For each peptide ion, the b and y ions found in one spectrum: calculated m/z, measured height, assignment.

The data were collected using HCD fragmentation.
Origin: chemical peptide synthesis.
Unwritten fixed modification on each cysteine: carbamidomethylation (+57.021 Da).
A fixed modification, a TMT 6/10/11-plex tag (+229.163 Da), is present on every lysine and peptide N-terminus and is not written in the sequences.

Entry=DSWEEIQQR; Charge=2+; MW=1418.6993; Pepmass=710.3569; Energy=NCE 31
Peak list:
175.119 ... 460 y1
303.178 ... 80 y2
345.197 ... 520 b1
431.236 ... 110 y3
432.229 ... 200 b2
544.320 ... 500 y4
618.308 ... 170 b3
673.363 ... 390 y5
747.351 ... 590 b4
802.405 ... 210 y6
876.394 ... 1000 b5
988.485 ... 210 y7
989.478 ... 570 b6
1075.517 ... 590 y8
1117.536 ... 380 b7
1245.595 ... 230 b8
//

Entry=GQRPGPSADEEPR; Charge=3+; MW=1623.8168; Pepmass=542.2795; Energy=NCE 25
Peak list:
175.119 ... 80 y1
272.172 ... 1000 y2
286.179 ... 100 b3 2+
287.192 ... 10 b1
363.216 ... 20 b5 2+
401.214 ... 40 y3
415.250 ... 20 b2
450.707 ... 40 y8 2+
455.259 ... 10 b7 2+
490.777 ... 10 b8 2+
527.744 ... 30 y10 2+
530.257 ... 130 y4
548.291 ... 400 b9 2+
//

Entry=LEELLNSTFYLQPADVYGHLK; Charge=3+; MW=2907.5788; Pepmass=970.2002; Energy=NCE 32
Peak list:
313.713 ... 60 y3 2+
343.254 ... 330 b1
376.276 ... 860 y1
423.755 ... 50 y5 2+
472.297 ... 90 b2
489.360 ... 440 y2
530.803 ... 40 y7 2+
566.322 ... 110 y8 2+
601.339 ... 170 b3
614.848 ... 440 y9 2+
626.419 ... 200 y3
678.877 ... 30 y10 2+
683.440 ... 460 y4
714.424 ... 530 b4
735.419 ... 30 y11 2+
827.508 ... 480 b5
846.503 ... 380 y5
941.551 ... 300 b6
945.572 ... 220 y6
1028.583 ... 230 b7
1060.599 ... 140 y7
1129.630 ... 250 b8
1131.636 ... 150 y8
1228.689 ... 1000 y9
1276.699 ... 290 b9
1356.747 ... 70 y10
1439.762 ... 190 b10
1469.831 ... 70 y11
1552.846 ... 90 b11
1680.905 ... 40 b12
//

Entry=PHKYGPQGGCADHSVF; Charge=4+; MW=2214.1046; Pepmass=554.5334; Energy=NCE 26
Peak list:
166.086 ... 780 y1
232.645 ... 30 b2 2+
265.155 ... 50 y2
274.518 ... 50 b3 3+
328.873 ... 50 b4 3+
347.880 ... 260 b5 3+
352.187 ... 30 y3
380.231 ... 60 b6 3+
411.274 ... 140 b3 2+
418.174 ... 50 y7 2+
422.917 ... 1000 b7 3+
441.924 ... 320 b8 3+
446.685 ... 30 y8 2+
460.931 ... 310 b9 3+
475.195 ... 60 y9 2+
489.246 ... 90 y4
492.805 ... 150 b4 2+
514.275 ... 150 b10 3+
521.316 ... 470 b5 2+
537.954 ... 40 b11 3+
576.296 ... 110 b12 3+
587.751 ... 90 y11 2+
604.273 ... 100 y5
621.982 ... 170 b13 3+
633.872 ... 320 b7 2+
650.993 ... 410 b14 3+
662.382 ... 140 b8 2+
675.310 ... 170 y6
684.016 ... 470 b15 3+
690.893 ... 100 b9 2+
835.340 ... 110 y7
863.940 ... 50 b12 2+
892.362 ... 110 y8
949.383 ... 270 y9
//

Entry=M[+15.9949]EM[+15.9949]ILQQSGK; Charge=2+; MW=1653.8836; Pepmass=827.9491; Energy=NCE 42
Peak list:
376.276 ... 464 y1
377.206 ... 165 b1
433.297 ... 763 y2
506.248 ... 186 b2
520.329 ... 1000 y3
648.388 ... 649 y4
653.284 ... 41 b3
766.368 ... 21 b4
776.446 ... 526 y5
889.530 ... 485 y6
1002.615 ... 165 y7
//

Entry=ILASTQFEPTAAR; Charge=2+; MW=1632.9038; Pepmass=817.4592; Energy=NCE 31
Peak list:
175.119 ... 370 y1
246.156 ... 40 y2
317.193 ... 60 y3
343.254 ... 1000 b1
456.338 ... 500 b2
515.294 ... 890 y5
527.375 ... 390 b3
614.407 ... 160 b4
644.336 ... 80 y6
715.455 ... 80 b5
791.405 ... 110 y7
843.514 ... 220 b6
919.463 ... 80 y8
990.582 ... 80 b7
1020.511 ... 100 y9
1107.543 ... 220 y10
1119.625 ... 290 b8
1178.580 ... 270 y11
1291.664 ... 330 y12
//

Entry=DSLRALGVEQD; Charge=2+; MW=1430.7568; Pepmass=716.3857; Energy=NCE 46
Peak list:
134.045 ... 400 y1
262.103 ... 175 y2
345.197 ... 825 b1
386.729 ... 125 b5 2+
432.229 ... 1000 b2
443.271 ... 100 b6 2+
471.782 ... 500 b7 2+
521.316 ... 150 b8 2+
545.313 ... 875 b3
585.838 ... 200 b9 2+
701.414 ... 225 b4
772.451 ... 75 b5
885.536 ... 100 b6
887.458 ... 75 y8
942.557 ... 275 b7
1000.542 ... 75 y9
1041.625 ... 75 b8
1087.574 ... 625 y10
1170.668 ... 50 b9
//

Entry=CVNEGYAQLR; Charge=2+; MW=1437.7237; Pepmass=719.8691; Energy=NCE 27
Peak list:
175.119 ... 860 y1
288.203 ... 120 y2
390.201 ... 780 b1
416.262 ... 80 y3
489.269 ... 420 b2
603.312 ... 280 b3
707.383 ... 1000 y6
732.355 ... 910 b4
789.376 ... 420 b5
836.426 ... 140 y7
950.469 ... 390 y8
952.440 ... 450 b6
1023.477 ... 330 b7
1049.537 ... 400 y9
1151.535 ... 360 b8
//

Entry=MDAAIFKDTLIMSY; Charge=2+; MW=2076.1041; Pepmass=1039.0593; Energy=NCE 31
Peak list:
182.081 ... 20 y1
269.113 ... 70 y2
400.154 ... 30 y3
618.365 ... 110 b7 2+
675.878 ... 620 b8 2+
726.402 ... 330 b9 2+
731.396 ... 100 b5
782.944 ... 900 b10 2+
839.486 ... 1000 b11 2+
878.464 ... 50 b6
905.006 ... 420 b12 2+
948.522 ... 150 b13 2+
1199.654 ... 20 y8
1235.722 ... 20 b7
1346.723 ... 30 y9
1350.749 ... 10 b8
//